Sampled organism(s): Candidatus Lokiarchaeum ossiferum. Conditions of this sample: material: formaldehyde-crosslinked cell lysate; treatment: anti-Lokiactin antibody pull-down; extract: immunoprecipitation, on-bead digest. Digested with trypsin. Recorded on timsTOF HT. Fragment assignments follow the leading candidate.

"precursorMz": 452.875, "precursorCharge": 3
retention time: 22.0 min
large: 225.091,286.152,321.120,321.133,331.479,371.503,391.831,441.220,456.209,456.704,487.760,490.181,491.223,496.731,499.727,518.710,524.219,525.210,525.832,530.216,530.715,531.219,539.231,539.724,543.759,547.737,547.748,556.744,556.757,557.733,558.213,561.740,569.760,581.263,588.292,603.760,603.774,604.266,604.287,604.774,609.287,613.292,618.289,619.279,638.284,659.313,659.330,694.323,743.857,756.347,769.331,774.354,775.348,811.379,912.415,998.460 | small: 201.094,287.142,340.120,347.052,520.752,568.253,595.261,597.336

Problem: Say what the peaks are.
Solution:
m/z 441.22: y3
m/z 588.29: y4
m/z 659.33: y5
m/z 774.35: y6
m/z 456.21: y7²⁺
m/z 998.46: y8
m/z 499.73: y8²⁺
m/z 556.74: y9²⁺
m/z 371.50: y9³⁺
m/z 613.29: y10²⁺
m/z 769.33: b7
m/z 286.15: y2-H2O
m/z 756.35: y6-H2O
m/z 547.74: y9-H2O²⁺
m/z 604.29: y10-H2O²⁺
m/z 604.77: y10-NH3²⁺
m/z 518.71: b9-NH3²⁺

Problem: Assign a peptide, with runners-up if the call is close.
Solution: MLNSHDAFHER [0.99]